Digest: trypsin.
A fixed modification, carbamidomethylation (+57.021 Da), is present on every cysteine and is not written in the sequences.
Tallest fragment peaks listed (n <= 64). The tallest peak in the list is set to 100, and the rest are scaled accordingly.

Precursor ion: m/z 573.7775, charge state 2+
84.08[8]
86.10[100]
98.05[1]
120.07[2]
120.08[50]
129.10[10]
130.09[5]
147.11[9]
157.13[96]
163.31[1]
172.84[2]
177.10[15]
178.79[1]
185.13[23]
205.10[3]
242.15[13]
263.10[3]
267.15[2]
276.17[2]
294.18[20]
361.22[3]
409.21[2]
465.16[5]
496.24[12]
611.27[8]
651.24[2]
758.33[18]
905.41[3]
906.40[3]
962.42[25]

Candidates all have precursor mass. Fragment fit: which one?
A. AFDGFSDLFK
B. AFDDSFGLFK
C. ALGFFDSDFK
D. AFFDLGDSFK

C, which is ALGFFDSDFK. Match counts for b and y ions: 2 for A, 2 for B, 10 for C and 3 for D.

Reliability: 0.99
Identified fragments:
86.10: Imm-L/I
157.13: a2
120.08: Imm-F
962.42: y8
185.13: b2
294.18: y2
758.33: y6
177.10: GF-CO internal
242.15: b3
496.24: y4
129.10: y1-H2O
147.11: y1
611.27: y5
84.08: Imm-K-NH3
465.16: FDSD internal
130.09: y1-NH3
205.10: GF internal
905.41: y7
263.10: FD internal
906.40: y7 isotope
276.17: y2-H2O
409.21: y3